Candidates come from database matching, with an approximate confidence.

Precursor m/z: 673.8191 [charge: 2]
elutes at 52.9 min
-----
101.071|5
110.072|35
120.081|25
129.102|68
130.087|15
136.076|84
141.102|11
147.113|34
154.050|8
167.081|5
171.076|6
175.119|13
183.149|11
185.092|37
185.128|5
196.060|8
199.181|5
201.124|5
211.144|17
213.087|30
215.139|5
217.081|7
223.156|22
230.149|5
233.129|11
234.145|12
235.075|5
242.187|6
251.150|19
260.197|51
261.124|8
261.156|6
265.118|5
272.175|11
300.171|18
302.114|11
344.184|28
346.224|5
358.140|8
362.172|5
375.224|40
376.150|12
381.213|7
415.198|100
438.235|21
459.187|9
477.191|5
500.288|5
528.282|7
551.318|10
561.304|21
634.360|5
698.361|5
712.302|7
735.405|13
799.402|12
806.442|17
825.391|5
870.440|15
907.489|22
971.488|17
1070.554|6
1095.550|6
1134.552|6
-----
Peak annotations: 120.081 is F immonium | 129.102 is y1-18 | 130.087 is y1-17 | 136.076 is Y immonium | 147.113 is y1 | 185.092 is a2 | 213.087 is b2 | 234.145 is y2 | 358.140 is b3-18 | 362.172 is internal PYT | 376.150 is b3 | 381.213 is y3 | 438.235 is y4 | 459.187 is b4-18 | 551.318 is y5 | 634.360 is y6-64 | 698.361 is y6 | 735.405 is y7-64 | 799.402 is y7 | 806.442 is y8-64 | 870.440 is y8 | 907.489 is y9-64 | 971.488 is y9 | 1070.554 is y10-64 | 1134.552 is y10
Rank 1: DPYTATM(ox)IGFSK
Match confidence: 0.99
Next best: none in contention
Modifications: oxidation on M7; Calculated mass: 1345.6224 Da; Error: +0.9 ppm; Cleavages seen: 10 of 11; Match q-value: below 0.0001; Protein: TBC1 domain family member 15 (TBC1D15, Q8TC07); Protein positions: 241-252; Species: Homo sapiens; Neutral mass: 1345.624 Da

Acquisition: Sample species: Homo sapiens. The digestion used trypsin. MS instrument: Q Exactive Plus | fragmentation: HCD.